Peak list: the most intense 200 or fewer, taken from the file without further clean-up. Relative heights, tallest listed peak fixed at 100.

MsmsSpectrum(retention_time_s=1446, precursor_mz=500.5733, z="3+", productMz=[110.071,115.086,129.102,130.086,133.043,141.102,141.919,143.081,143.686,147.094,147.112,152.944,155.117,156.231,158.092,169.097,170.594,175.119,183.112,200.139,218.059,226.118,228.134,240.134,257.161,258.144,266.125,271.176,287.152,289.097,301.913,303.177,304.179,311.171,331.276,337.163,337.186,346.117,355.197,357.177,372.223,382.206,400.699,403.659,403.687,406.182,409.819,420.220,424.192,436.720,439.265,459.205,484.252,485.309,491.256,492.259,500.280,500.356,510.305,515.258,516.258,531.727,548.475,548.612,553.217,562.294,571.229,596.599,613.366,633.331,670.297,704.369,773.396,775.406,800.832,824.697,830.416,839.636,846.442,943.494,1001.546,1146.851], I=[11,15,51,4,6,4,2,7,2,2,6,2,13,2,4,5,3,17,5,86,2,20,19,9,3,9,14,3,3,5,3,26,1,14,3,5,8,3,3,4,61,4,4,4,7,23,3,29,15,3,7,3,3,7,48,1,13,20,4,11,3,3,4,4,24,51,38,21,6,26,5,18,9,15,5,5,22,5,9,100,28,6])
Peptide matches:
#1 (cam)-AHASM(ox)VGC(cam)QLPQK, probability 70%
Peak labels:
Imm-H 110.071
y1-H2O 129.102
y1-NH3 130.086
Imm-C(cam) 133.043
y1 147.112
y2-H2O 257.161
y2-NH3 258.144
b2 266.125
b3 337.163
internal GC(cam)Q 346.117
y3-NH3 355.197
y3 372.223
b4-H2O 406.182
b4 424.192
internal GC(cam)QL 459.205
y4 485.309
b5-H2O 553.217
b5 571.229
y5 613.366
b6 670.297
y6 773.396
y7 830.416

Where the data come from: The sample is from Schistosoma mansoni. The sample: material: esophageal fragment of adult worm; time: adult, 45 days after mouse infection. The sample was digested using trypsin. What were the spectra measured on? Q Exactive HF.